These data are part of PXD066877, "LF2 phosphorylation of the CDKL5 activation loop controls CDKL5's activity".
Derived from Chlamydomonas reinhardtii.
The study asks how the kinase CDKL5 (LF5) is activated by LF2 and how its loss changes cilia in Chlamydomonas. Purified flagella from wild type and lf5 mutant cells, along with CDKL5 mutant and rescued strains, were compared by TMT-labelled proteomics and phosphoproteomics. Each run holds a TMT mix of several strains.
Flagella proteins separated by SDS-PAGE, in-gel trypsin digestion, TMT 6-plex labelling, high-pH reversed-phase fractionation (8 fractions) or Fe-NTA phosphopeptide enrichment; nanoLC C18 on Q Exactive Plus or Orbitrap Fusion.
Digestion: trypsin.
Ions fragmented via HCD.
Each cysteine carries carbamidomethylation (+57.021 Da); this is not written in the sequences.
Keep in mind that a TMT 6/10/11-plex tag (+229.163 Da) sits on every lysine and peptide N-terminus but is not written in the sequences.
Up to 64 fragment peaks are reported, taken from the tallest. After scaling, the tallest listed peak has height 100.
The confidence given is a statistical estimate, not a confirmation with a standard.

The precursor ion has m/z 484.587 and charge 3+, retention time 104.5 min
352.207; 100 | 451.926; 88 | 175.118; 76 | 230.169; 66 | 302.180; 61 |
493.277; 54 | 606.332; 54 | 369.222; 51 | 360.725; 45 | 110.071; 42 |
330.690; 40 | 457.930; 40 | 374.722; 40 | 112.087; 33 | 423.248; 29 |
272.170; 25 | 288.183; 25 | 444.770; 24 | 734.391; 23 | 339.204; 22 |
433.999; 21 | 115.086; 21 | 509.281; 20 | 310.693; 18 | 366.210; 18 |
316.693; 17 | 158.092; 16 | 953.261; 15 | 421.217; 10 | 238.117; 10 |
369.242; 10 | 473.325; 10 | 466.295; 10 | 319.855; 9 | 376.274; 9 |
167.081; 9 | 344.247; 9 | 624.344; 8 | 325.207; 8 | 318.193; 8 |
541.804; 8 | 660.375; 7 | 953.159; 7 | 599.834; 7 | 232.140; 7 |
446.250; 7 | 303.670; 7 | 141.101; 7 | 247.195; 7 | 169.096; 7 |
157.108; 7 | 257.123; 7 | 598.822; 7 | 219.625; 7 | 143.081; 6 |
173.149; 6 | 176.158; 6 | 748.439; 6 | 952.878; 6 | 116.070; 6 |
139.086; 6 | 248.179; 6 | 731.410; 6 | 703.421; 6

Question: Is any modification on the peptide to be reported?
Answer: Yes. To report: phosphorylation on S8.

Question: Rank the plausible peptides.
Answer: RPHGAPAS[Phospho]PPR [99%]

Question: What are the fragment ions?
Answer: 175.118 = y1 | 272.170 = y2 | 369.222 = y3 | 310.693 = b3(2+) | 339.204 = b4(2+) | 748.439 = b5 | 374.722 = b5(2+) | 423.248 = b6(2+) | 157.108 = y1-18 | 158.092 = y1-17 | 219.625 = y4-98(2+) | 509.281 = y5-98 | 606.332 = y6-98 | 303.670 = y6-98(2+) | 734.391 = y8-98 | 466.295 = b2-17 | 302.180 = b3-17(2+) | 660.375 = b4-17 | 330.690 = b4-17(2+) | 731.410 = b5-17 | 366.210 = b5-17(2+) | 493.277 = b8-98(2+) | 541.804 = b9-98(2+) | 451.926 = precursor-98(3+) | 141.101 = int. AP-28 | 169.096 = int. AP | 110.071 = Imm-H | 112.087 = Imm-R-17 | 230.169 = intact tag